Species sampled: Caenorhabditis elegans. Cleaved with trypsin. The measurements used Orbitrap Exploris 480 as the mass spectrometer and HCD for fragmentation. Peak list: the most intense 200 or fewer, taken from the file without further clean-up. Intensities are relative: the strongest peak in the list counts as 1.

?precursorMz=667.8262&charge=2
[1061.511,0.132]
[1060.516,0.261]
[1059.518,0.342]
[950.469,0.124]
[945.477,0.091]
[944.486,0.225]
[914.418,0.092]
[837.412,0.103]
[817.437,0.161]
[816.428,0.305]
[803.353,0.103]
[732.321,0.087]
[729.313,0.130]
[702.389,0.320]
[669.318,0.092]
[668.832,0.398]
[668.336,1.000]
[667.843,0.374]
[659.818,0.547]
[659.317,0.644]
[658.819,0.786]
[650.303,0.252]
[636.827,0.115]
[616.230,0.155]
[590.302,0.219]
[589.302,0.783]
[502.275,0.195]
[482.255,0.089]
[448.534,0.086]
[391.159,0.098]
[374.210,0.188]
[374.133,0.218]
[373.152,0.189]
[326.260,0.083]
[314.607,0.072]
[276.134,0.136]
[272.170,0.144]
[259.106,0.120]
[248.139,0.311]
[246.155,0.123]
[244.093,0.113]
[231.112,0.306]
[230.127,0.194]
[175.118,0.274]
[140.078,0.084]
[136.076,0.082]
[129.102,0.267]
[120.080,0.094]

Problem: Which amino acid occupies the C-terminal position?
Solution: It is arginine (R).

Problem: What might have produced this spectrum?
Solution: QFDQNLSQQAR (99%)

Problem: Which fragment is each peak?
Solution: imm F = 120.080, y1 = 175.118, DQ internal = 244.093, y2 = 246.155, a2 = 248.139, b2-NH3 = 259.106, b2 = 276.134, b3-H2O = 373.152, b3-NH3 = 374.133, y3 = 374.210, b3 = 391.159, y4 = 502.275, y5 = 589.302, y5 isotope = 590.302, b5-NH3 = 616.230, p-H2O++ = 658.819, p-H2O++ isotope = 659.317, p-H2O++ 2nd isotope = 659.818, y6 = 702.389, b6-NH3 = 729.313, y7 = 816.428, y7 isotope = 817.437, y8 = 944.486, y9 = 1059.518, y9 isotope = 1060.516, y9 2nd isotope = 1061.511

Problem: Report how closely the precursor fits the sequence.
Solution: Calculation gives m/z 667.8260, hence an error of +0.3 ppm.

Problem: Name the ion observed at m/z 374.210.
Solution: The peak at m/z 374.210 comes from y3, that is, the last 3 residues (QAR), charge 1+.

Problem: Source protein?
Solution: Uncharacterized protein ZK688.5 (ZK688.5, P34675), residues 319 to 329 (not unique: other genes encoding it, 1).